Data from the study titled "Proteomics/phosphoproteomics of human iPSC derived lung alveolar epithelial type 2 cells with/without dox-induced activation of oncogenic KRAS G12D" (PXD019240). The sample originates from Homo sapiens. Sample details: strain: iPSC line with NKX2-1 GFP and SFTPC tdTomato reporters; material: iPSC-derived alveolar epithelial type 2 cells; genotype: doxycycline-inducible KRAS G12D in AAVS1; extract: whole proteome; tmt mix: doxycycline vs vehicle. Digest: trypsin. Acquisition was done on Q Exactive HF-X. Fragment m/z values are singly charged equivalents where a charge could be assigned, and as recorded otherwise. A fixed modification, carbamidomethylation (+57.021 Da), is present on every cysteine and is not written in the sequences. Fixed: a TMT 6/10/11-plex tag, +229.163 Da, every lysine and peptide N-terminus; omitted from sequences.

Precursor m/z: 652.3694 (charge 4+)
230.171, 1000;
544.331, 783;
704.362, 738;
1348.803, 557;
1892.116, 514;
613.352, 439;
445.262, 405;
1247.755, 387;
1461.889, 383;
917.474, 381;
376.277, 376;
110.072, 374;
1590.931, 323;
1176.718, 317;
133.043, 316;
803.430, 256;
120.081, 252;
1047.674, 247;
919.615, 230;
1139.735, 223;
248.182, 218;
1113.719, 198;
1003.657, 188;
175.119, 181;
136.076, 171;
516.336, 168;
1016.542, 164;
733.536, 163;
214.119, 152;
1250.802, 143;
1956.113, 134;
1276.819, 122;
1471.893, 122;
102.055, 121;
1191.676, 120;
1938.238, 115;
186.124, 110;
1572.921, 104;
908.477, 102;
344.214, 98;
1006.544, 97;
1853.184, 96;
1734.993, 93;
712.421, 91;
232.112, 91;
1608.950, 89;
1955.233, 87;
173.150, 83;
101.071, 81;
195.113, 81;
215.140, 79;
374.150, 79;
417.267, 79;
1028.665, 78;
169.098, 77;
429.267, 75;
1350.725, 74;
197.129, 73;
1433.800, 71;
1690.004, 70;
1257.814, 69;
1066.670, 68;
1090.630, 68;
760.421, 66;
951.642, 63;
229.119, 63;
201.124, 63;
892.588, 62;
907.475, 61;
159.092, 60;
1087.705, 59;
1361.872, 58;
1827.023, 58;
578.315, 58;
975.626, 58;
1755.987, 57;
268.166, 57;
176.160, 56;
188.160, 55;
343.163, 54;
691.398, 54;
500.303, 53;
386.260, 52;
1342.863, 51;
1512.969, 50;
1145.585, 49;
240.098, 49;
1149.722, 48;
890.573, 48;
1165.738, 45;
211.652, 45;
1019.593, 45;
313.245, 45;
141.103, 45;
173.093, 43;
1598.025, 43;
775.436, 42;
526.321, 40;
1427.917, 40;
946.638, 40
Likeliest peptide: NTVCVNVELTAEQWKK
Match confidence: 99%
Modified residues: only the fixed ones | Molecular formula: C107[13C]12H195N26[15N]3O33S | Calculated mass: 2605.4506 Da | Mass error: -0.8 ppm | Intensity explained: 57% | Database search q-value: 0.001 | From protein: Kinesin-1 heavy chain (KIF5B, P33176) | Residues: 327-342 | Protein's organism: Homo sapiens | Measured neutral mass: 2605.448 Da | Order taken from the database: none
Explained peaks: 101.07 imm(Q) | 102.06 imm(E) | 133.04 imm(C(cam)) | 159.09 imm(W) | 173.09 internal TA | 186.12 internal VN-CO | 197.13 internal LT-H2O | 201.12 internal TV | 214.12 internal VN | 215.14 internal LT | 229.12 internal VE | 230.17 whole tag | 343.16 internal NVE | 344.21 b(1) | 374.15 internal CVN | 376.28 y(1) | 417.27 a(2) | 445.26 b(2) | 516.34 a(3) | 526.32 b(3)-H2O | 544.33 b(3) | 704.36 b(4) | 733.54 y(2) | 775.44 a(5) | 803.43 b(5) | 917.47 b(6) | 919.62 y(3) | 1016.54 b(7) | 1047.67 y(4) | 1145.59 b(8) | 1176.72 y(5) | 1247.76 y(6) | 1348.80 y(7) | 1461.89 y(8) | 1572.92 y(9)-H2O | 1590.93 y(9) | 1690.00 y(10)